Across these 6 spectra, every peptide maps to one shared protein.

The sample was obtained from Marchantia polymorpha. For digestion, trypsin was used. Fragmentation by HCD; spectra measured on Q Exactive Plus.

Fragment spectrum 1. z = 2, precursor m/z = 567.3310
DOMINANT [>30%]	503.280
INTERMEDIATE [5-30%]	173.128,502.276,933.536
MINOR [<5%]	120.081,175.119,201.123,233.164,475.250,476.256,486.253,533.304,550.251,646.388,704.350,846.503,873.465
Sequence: TVSSLLASTVR
Conf.: high, 99%
Lower-ranked matches: n/a
Matched peaks:
- y1, 175.12
- y5, 533.30
- y6, 646.39
- y8, 846.50
- y9, 933.54
- b2, 201.12
- a2, 173.13

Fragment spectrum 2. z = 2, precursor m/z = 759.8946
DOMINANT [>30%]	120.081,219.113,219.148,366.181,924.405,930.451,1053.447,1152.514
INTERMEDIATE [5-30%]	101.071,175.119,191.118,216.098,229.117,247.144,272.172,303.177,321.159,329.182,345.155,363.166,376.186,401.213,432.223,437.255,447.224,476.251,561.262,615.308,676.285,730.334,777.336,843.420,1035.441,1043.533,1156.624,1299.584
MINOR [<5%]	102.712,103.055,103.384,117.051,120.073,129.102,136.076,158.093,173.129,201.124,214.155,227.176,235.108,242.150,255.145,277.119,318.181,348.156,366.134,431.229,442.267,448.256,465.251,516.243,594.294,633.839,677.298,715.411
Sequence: FSQLLSLDVDEPR
Conf.: high, 99%
Lower-ranked matches: n/a
Matched peaks:
- y1, 175.12
- y2, 272.17
- y3, 401.21
- y4, 516.24
- y5, 615.31
- y6, 730.33
- y7, 843.42
- y8, 930.45
- y9, 1043.53
- y10, 1156.62
- b2, 235.11
- b3, 363.17
- b4, 476.25
- y1-17, 158.09
- y2-17, 255.15
- y11-18^2+, 633.84
- b3-18, 345.16
- a4, 448.26
- SQL internal, 329.18
- SQLL internal, 442.27
- imm(Q), 101.07
- imm(F), 120.08
Likely co-fragmented peptide: FAFVEFTDEEGAR, 2+, precursor 759.35. Ions: b2 219.11, y3 303.18, b3 366.18, y4 432.22, b4 465.25, y5 561.26, b5 594.29, y6 676.29, y7 777.34, y8 924.41, y9 1053.45, y10 1152.51, y11 1299.58

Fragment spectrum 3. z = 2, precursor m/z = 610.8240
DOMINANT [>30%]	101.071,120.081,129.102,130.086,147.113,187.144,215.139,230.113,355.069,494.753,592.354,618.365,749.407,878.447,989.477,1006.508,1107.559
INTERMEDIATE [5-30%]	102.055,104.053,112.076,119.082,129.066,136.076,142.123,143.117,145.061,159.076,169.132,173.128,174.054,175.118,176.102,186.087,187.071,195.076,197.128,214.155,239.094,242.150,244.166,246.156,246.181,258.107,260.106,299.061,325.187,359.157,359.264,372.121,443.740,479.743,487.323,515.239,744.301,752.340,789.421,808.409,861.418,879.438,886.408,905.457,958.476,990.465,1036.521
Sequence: ITQEMMQLVK
Conf.: high, 99%
Lower-ranked matches: n/a
Matched peaks:
- y1, 147.11
- y2, 246.18
- y3, 359.26
- y4, 487.32
- y5, 618.37
- y6, 749.41
- y7, 878.45
- y8, 1006.51
- y9, 1107.56
- b2, 215.14
- y1-18, 129.10
- y1-17, 130.09
- y7-17, 861.42
- y8-17, 989.48
- y8-18^2+, 494.75
- b2-18, 197.13
- b3-18, 325.19
- a2, 187.14
- QL-28 internal, 214.16
- TQ internal, 230.11
- QL internal, 242.15
- QE internal, 258.11
- MQ internal, 260.11
- TQE internal, 359.16
- imm(Q), 101.07
- imm(E), 102.06
- imm(M), 104.05

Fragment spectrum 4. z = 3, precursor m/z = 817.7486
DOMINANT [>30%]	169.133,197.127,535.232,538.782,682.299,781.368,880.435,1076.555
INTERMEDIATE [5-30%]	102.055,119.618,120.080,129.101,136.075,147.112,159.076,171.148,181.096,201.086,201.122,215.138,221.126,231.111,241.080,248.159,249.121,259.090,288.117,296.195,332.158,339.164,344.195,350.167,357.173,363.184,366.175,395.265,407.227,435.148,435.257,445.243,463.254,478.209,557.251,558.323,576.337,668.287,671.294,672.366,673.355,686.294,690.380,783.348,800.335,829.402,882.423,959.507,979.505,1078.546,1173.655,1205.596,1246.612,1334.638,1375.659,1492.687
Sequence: FTTLLNPTASAEEPVVVFGDDTK
Conf.: high, 99%
Lower-ranked matches: n/a
Matched peaks:
- y1, 147.11
- y2, 248.16
- y3, 363.18
- y4, 478.21
- y5, 535.23
- y6, 682.30
- y7, 781.37
- y8, 880.44
- y9, 979.51
- y10, 1076.56
- y10^2+, 538.78
- y11, 1205.60
- y12, 1334.64
- y14, 1492.69
- b2, 249.12
- b3, 350.17
- b4, 463.25
- b5, 576.34
- b6, 690.38
- b9, 959.51
- b12, 1246.61
- b13, 1375.66
- y1-18, 129.10
- b2-18, 231.11
- b3-18, 332.16
- b4-18, 445.24
- b5-18, 558.32
- b6-18, 672.37
- b6-17, 673.36
- a2, 221.13
- a4, 435.26
- AS internal, 159.08
- PV-28 internal, 169.13
- PV internal, 197.13
- AE internal, 201.09
- TL internal, 215.14
- EE-18 internal, 241.08
- EE internal, 259.09
- SAE internal, 288.12
- PVV internal, 296.20
- PTAS internal, 357.17
- PVVV internal, 395.27
- FGDD internal, 435.15
- PTASAE internal, 557.25
- imm(E), 102.06
- imm(F), 120.08

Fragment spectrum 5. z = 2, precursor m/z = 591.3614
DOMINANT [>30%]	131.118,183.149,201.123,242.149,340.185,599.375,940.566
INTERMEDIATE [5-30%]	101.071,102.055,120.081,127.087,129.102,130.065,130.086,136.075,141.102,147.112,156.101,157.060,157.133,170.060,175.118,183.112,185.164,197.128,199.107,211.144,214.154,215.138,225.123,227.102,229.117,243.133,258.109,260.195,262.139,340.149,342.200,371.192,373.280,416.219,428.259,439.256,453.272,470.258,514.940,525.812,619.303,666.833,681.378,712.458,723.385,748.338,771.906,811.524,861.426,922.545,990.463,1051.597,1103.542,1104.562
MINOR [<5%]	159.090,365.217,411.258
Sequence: LQEVIPELLK
Conf.: high, 99%
Lower-ranked matches: n/a
Matched peaks:
- y1, 147.11
- y2, 260.20
- y3, 373.28
- y5, 599.38
- y6, 712.46
- y7, 811.52
- y8, 940.57
- b2, 242.15
- b3, 371.19
- b4, 470.26
- y1-18, 129.10
- y1-17, 130.09
- y9-17, 1051.60
- y9-18^2+, 525.81
- b2-17, 225.12
- a2, 214.15
- IPE internal, 340.19
- EVI internal, 342.20
- EVIP internal, 439.26
- IPEL internal, 453.27
- imm(Q), 101.07
- imm(E), 102.06

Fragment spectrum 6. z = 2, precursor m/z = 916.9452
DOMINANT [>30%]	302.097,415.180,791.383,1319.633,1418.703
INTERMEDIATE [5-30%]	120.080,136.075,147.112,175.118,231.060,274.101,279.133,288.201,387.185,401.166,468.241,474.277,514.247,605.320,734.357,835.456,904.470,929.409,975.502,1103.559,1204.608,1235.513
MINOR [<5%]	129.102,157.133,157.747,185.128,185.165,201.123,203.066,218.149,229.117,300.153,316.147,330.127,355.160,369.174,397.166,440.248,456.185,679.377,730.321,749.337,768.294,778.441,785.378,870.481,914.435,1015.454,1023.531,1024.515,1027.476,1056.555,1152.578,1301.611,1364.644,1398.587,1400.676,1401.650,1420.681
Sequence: DDAIVDTQALGEMWLR
Conf.: high, 99%
Lower-ranked matches: n/a
Matched peaks:
- y1, 175.12
- y2, 288.20
- y3, 474.28
- y4, 605.32
- y5, 734.36
- y6, 791.38
- y7, 904.47
- y8, 975.50
- y9, 1103.56
- y10, 1204.61
- y11, 1319.63
- y12, 1418.70
- b2, 231.06
- b3, 302.10
- b4, 415.18
- b5, 514.25
- b7, 730.32
- b9, 929.41
- b4-18, 397.17
- a2, 203.07
- a3, 274.10
- a4, 387.19
- AI-28 internal, 157.13
- AI internal, 185.13
- DAI internal, 300.15
- VDT internal, 316.15

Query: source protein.
SEC7 domain-containing protein (AXG93_2446s1170, A0A176W8N8).